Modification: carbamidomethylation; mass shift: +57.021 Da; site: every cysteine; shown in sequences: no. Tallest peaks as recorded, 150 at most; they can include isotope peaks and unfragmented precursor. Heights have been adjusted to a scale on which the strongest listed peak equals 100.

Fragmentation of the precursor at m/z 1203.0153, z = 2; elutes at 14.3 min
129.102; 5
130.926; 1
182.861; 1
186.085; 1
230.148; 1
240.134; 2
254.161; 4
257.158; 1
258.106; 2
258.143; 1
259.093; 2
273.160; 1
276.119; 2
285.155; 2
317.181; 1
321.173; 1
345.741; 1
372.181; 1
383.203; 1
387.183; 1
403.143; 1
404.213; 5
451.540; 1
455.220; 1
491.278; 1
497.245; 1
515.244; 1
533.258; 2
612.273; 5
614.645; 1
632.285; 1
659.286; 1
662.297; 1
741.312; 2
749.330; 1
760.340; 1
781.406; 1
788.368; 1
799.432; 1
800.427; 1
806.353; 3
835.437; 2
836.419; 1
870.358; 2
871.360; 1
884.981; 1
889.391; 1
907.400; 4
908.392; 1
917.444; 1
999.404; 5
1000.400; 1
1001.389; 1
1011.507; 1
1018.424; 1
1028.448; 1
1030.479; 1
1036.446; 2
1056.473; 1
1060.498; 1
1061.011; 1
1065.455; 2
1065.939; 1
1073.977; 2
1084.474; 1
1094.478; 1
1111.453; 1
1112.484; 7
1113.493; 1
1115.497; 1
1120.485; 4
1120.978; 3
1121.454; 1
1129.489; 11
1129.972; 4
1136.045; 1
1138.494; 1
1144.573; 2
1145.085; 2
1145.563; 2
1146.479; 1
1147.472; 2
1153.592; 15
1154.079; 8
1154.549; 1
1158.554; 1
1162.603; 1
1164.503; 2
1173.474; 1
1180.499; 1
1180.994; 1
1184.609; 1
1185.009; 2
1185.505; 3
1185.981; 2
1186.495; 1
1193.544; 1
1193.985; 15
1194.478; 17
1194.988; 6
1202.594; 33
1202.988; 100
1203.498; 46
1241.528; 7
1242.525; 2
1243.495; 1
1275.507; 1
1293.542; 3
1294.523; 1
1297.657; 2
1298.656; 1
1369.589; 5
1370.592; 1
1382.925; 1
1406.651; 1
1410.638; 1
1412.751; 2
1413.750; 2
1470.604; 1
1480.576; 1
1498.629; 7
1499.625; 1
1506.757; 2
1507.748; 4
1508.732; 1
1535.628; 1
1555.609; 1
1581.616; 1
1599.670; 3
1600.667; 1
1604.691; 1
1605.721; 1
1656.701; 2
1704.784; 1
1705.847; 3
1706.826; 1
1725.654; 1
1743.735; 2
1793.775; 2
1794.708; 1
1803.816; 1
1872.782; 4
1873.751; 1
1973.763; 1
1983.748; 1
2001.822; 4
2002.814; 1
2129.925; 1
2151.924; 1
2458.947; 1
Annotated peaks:
276.12: y2+
404.21: y3+
533.26: y4+
662.30: y5+
749.33: y6+
806.35: y7+
907.40: y8+
1036.45: y9+
1164.50: y10+
1293.54: y11+
1793.78: y15+
254.16: b2+
383.20: b3+
497.25: b4+
612.27: b5+
741.31: b6+
870.36: b7+
999.40: b8+
1112.48: b9+
1241.53: b10+
1369.59: b11+
1498.63: b12+
1599.67: b13+
1656.70: b14+
1743.74: b15+
1872.78: b16+
2001.82: b17+
2129.93: b18+
1065.46: b18++
1129.49: b19++
258.11: y2-H2O+
259.09: y2-NH3+
387.18: y3-NH3+
515.24: y4-H2O+
889.39: y8-H2O+
1018.42: y9-H2O+
1146.48: y10-H2O+
1147.47: y10-NH3+
1094.48: b9-H2O+
1120.49: b19-H2O++
230.15: int. EK-CO
240.13: int. EK-H2O
258.14: int. EK
403.14: int. GSEE
871.36: b7+ M+1
1000.40: b8+ M+1
1113.49: b9+ M+1
1120.98: b19-H2O++ M+1
1242.53: b10+ M+1
1370.59: b11+ M+1
1499.63: b12+ M+1
1600.67: b13+ M+1
2002.81: b17+ M+1
Interpretation: RPENDEEEIEQETGSEEKQE (99%)
Mods: none
Calculated monoisotopic mass: 2404.0150 Da
Error: +0.4 ppm
Backbone bonds with an ion: 18 of 19
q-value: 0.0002
Protein: Single-stranded nucleic acid-binding protein (SBP1, P10080)
Protein positions: 275-294
Organism: Saccharomyces cerevisiae
Precursor neutral mass: 2404.016 Da
Termini: one end was not made by the enzyme
Order not fixed by the main ion series: R1-P2

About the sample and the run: Sample: Saccharomyces cerevisiae. Digestion enzyme: trypsin. Note that the data were acquired on Q Exactive HF with HCD fragmentation.